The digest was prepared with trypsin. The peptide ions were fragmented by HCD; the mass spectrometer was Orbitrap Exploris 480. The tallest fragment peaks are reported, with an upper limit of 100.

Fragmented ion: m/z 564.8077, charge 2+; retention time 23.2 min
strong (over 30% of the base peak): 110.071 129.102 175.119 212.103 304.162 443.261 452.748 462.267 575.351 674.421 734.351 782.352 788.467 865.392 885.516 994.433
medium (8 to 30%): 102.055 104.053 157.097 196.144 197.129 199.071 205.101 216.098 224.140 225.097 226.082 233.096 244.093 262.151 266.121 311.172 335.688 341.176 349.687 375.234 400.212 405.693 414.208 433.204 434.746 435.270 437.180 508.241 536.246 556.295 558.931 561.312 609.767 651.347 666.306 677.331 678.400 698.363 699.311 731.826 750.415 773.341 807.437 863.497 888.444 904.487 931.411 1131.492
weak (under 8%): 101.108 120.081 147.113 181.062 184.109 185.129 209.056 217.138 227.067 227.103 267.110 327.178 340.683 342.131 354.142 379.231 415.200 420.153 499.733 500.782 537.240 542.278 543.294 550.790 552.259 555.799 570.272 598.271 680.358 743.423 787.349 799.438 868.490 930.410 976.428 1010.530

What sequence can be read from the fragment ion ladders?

The precursor ion at m/z 564.8077 carries charge 2+, so its neutral mass is 1127.601 Da.

y series (read from the C-terminus; start 19.018, water plus a proton):
y1 175.119: +156.101 = R
y2 262.151: +87.032 = S
y3 375.234: +113.083 = L/I
y4 462.267: +87.033 = S
y5 575.351: +113.084 = L/I
y6 674.421: +99.070 = V
y7 788.467: +114.046 = N
y8 885.516: +97.049 = P
How far from the last y ion to MH+? 243.09 = perhaps D + Q, or E + N, or G + W (order unknown)

These singly charged ions give only part of the sequence: <gap 243.09>PNVLSLSR. L is written for L/I.

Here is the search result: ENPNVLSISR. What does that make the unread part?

Gap 243.09 -> EN (243.086)
Its calculated mass is 1127.593 Da, and the precursor gives 1127.601.

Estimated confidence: 99%
Annotated peaks:
175.119: y1
262.151: y2
375.234: y3
462.267: y4
575.351: y5
674.421: y6
788.467: y7
885.516: y8
443.261: y8^2+
244.093: b2
868.490: y8-NH3
434.746: y8-NH3^2+
226.082: b2-H2O
227.067: b2-NH3
437.180: b4-H2O
536.246: b5-H2O
102.055: a1
216.098: a2
555.799: precursor-H2O^2+
556.295: precursor-NH3^2+
311.172: PNV internal